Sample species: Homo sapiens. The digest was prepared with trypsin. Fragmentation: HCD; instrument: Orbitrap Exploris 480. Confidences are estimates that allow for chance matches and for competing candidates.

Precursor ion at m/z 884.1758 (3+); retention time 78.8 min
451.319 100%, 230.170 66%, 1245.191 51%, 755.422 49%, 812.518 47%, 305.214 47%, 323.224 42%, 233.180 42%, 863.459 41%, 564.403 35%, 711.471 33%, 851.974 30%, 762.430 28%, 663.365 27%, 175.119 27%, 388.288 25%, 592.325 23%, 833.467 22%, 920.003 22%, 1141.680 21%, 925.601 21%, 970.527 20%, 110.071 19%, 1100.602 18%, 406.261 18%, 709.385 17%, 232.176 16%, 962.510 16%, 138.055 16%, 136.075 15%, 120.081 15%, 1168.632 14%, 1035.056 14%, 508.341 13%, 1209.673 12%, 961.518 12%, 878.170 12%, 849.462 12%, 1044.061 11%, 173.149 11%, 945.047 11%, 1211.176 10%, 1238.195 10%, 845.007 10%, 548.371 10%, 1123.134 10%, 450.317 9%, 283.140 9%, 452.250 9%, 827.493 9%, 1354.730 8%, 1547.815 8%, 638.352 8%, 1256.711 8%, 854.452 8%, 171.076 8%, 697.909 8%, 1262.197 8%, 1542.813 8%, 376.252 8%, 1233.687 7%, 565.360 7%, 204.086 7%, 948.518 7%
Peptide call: [TMTpro]-TGEAVAEK[TMTpro]DSEITFIK[TMTpro] (confidence 99%)
Elemental formula: C100[13C]21H199N21[15N]6O37
Theoretical neutral mass: 2649.5047 Da
Share of listed intensity explained: 55%
Bonds covered: 13 of 15
Precursor neutral mass: 2649.506 Da
Stretches of unproven order: G2-E3, S10-E11
Labelled peaks: y(1) at 451.319, y(2) at 564.403, y(3) at 711.471, y(4) at 812.518, y(5) at 925.601, y(7) at 1141.680, y(8) at 1256.711, y(9) 2+ at 845.007, y(11) 2+ at 945.047, y(15) 2+ at 1123.134, b(1) at 406.261, b(3) at 592.325, b(4) at 663.365, b(5) at 762.430, b(6) at 833.467, b(7) at 962.510, b(8) 2+ at 697.909, b(9) 2+ at 755.422, b(11) 2+ at 863.459, b(12) 2+ at 920.003, b(13) 2+ at 970.527, b(14) 2+ at 1044.061, b(15) 2+ at 1100.602, b(11)-H2O 2+ at 854.452, b(13)-H2O 2+ at 961.518, b(14)-H2O 2+ at 1035.056, precursor-H2O 3+ at 878.170, imm(F) at 120.081, cleaved tag at 305.214